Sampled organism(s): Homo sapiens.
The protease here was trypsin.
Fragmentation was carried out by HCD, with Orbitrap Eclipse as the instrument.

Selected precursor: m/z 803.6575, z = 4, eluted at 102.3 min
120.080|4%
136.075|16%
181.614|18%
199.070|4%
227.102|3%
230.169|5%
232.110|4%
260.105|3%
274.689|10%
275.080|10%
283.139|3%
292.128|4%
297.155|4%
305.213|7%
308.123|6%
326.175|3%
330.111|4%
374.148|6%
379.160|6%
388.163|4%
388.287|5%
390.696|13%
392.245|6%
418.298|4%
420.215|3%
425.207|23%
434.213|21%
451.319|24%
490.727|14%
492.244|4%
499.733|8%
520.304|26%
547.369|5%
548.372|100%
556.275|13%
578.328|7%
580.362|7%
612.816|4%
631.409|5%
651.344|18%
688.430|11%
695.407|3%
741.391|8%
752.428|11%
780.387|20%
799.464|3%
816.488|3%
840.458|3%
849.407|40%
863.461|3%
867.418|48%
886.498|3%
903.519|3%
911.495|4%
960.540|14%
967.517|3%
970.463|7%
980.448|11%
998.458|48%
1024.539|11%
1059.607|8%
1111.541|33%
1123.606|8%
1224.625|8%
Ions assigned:
- 451.319: y1
- 548.372: y2
- 274.689: y2^2
- 695.407: y3
- 752.428: y4
- 967.517: y6
- 1024.539: y7
- 1123.606: y8
- 392.245: b1
- 520.304: b2
- 651.344: b3
- 780.387: b4
- 867.418: b5
- 998.458: b6
- 1111.541: b7
- 1224.625: b8
- 631.409: y3-CH4SO
- 688.430: y4-CH4SO
- 816.488: y5-CH4SO
- 863.461: y5-NH3
- 903.519: y6-CH4SO
- 960.540: y7-CH4SO
- 1059.607: y8-CH4SO
- 849.407: b5-H2O
- 980.448: b6-H2O
- 970.463: a6
- 232.110: int. QM-CO
- 260.105: int. QM
- 275.080: int. NC[+57.0215]
- 292.128: int. GYA
- 308.123: int. SGY
- 374.148: int. NC[+57.0215]V
- 379.160: int. SGYA
- 388.163: int. LNC[+57.0215]
- 136.075: imm(Y)
- 305.213: tag ion
Shortlist:
1. [+304.2071]-SQMESMLISGYALNC[+57.0215]VVGSQGM[+15.9949]PK[+304.2071] 99%
Formula: C124[13C]14H229N31[15N]4O43S4
Calculated monoisotopic mass: 3210.6042 Da
Explained intensity: 73%
Order taken from the database: S9-V16, S19-Q20